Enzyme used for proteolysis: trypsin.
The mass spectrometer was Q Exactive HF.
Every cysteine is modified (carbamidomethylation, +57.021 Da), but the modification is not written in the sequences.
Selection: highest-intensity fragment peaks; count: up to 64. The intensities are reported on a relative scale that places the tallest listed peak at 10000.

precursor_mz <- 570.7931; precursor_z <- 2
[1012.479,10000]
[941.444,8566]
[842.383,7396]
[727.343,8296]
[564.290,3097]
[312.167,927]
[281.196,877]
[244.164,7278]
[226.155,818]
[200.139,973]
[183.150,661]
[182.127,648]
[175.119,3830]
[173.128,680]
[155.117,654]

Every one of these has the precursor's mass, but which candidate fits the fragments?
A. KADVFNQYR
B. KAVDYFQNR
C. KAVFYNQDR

Answer: B

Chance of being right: 99%
Assigned peaks:
175.119,y1
182.127,b2-H2O
200.139,b2
281.196,b3-H2O
564.290,y4
727.343,y5
842.383,y6
941.444,y7
1012.479,y8